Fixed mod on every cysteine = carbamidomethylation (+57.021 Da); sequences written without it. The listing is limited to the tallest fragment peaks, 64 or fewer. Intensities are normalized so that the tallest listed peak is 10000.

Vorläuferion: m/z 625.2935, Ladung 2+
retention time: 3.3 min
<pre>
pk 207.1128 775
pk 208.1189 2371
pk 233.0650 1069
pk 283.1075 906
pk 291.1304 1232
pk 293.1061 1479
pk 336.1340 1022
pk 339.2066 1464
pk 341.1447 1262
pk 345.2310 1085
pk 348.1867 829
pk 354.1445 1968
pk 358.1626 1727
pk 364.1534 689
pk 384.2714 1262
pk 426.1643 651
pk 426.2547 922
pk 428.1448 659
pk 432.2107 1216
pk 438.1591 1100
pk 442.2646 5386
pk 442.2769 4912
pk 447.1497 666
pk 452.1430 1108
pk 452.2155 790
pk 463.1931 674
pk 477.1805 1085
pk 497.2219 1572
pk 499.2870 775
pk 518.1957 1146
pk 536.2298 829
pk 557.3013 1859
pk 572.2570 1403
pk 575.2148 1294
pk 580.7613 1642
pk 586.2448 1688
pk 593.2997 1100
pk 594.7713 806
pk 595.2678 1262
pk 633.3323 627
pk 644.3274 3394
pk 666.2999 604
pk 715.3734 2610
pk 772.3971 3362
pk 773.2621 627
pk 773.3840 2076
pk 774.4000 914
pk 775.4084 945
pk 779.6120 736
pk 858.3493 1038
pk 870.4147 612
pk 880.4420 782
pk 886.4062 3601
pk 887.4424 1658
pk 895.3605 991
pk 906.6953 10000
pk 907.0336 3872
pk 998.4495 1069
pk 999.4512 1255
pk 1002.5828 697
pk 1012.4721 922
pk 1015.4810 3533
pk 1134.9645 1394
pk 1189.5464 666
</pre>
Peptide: AYENGASDPVAR
Chance of being right: 0.99
Chemical formula: C52H80N16O20 | Mass error: -0.8 ppm | Matched intensity: 27% | Backbone bonds with an ion: 8 of 11 | Observed mass: 1248.572 Da | Residues the ladder does not order: A1-Y2, V10-R12
Interpreted peaks:
ion	m/z
y3 +VAR	345.23
y4 +P	442.28
y5 +D	557.30
y6 +S	644.33
y7 +A	715.37
y8 +G	772.40
y10 +EN	1015.48
b3 +AYE	364.15
y10-NH3	998.45
y11-H2O^2+	580.76
b5-NH3	518.20
a2	207.11
y10-NH3 iso1	999.45

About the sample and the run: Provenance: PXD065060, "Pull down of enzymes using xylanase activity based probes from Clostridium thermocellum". Material from Acetivibrio thermocellus DSM 2360 was analysed. Recorded for this sample: strain: DSM 2360; material: secretome; medium: MTC medium with cellobiose. Protease for the digest: trypsin. Instrument: timsTOF HT.